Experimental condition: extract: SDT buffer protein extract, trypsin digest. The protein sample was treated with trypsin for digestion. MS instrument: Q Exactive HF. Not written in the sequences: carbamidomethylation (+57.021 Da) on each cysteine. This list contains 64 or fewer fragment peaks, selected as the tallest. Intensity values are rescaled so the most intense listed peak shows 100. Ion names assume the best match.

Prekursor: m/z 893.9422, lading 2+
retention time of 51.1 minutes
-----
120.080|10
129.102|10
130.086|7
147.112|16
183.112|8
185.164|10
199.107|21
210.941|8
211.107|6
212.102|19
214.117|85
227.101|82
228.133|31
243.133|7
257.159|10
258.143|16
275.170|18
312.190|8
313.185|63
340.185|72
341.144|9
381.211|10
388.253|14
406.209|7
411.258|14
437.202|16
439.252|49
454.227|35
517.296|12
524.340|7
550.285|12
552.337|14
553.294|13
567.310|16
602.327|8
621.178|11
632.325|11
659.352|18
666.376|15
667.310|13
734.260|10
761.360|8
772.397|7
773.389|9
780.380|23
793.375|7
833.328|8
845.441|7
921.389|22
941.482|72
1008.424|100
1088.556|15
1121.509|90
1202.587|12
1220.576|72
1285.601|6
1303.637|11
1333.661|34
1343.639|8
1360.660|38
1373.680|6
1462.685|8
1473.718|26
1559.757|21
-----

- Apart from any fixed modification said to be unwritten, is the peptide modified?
  Nope.

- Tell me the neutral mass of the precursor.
  In daltons, 1785.870, from (m/z − 1.00728) × 2.

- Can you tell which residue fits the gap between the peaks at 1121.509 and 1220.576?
  Measured gap 99.067 versus residue mass 99.068: a match to valine (V).

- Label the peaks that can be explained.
  129.102 = y1-H2O, 130.086 = y1-NH3, 147.112 = y1, 199.107 = PE-CO internal, 211.107 = b2-NH3, 212.102 = NP internal, 227.101 = PE internal, 228.133 = b2, 243.133 = EI internal, 257.159 = y2-H2O, 258.143 = y2-NH3, 275.170 = y2, 340.185 = PEI internal, 341.144 = NPE internal, 388.253 = y3, 437.202 = b4-NH3, 439.252 = PEIV internal, 454.227 = b4, 517.296 = y4, 550.285 = b5-NH3, 552.337 = PEIVI internal, 567.310 = b5, 632.325 = y5, 666.376 = b6, 761.360 = y6, 780.380 = y13^2+, 921.389 = y7, 1008.424 = y8, 1121.509 = y9, 1220.576 = y10, 1333.661 = y11, 1559.757 = y13

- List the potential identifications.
  INPEIVISCEDEIQK
Reliability: fairly confident
Alternatives: none

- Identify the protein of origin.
  Golgi apparatus protein 1-like isoform X1 (LOC116292546, A0A6P8HIS0, Actinia tenebrosa), residues 415 to 429.

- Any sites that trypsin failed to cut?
  No, none.

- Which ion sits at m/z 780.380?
  The peak at m/z 780.380 is the ion y13^2+, which here means the last 13 residues (PEIVISCEDEIQK), charge 2+.

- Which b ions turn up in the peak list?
  b2, b4, b5 and b6.